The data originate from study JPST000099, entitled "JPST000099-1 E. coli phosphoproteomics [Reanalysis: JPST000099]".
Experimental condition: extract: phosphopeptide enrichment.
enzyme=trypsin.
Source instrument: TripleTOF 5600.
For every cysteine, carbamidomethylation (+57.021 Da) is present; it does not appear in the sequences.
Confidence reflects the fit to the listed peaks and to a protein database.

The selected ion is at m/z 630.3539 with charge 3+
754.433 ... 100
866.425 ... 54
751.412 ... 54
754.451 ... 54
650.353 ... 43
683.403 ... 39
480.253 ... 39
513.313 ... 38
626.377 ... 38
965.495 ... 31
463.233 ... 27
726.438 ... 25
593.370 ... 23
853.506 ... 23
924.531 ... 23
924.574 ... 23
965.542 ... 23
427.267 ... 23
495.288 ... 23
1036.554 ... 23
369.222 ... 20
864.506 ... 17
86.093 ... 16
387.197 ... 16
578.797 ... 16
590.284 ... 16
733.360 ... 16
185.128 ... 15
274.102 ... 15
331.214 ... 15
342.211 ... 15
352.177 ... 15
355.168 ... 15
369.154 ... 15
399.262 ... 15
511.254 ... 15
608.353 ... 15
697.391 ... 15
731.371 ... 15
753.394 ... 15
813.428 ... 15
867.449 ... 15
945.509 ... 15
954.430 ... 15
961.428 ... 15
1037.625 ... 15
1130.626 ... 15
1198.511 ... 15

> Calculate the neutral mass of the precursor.
The neutral mass is 1888.040 Da, from (m/z − 1.00728) × 3.

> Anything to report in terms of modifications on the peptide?
Yes, the peptide bears dimethylation on the N-terminus.

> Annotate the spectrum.
Imm-L/I (86.093) | b2 (185.128) | DTG internal (274.102) | b4 (399.262) | y4-17 (463.233) | y4 (480.253) | b5-18 (495.288) | b5 (513.313) | b6 (626.377) | y6 (650.353) | b7 (683.403) | y7 (751.412) | b8 (754.451) | b9 (853.506) | y8 (866.425) | b10 (924.531) | y9 (965.495) | y10 (1036.554)

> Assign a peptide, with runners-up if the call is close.
[Dimethyl]-GVLTNLGAVAVDTGIFTGR (prob. 90%)

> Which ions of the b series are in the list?
b2, b4, b5, b6, b7, b8, b9 and b10.

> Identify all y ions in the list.
y4, y6, y7, y8, y9 and y10.

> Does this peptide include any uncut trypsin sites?
The peptide contains none.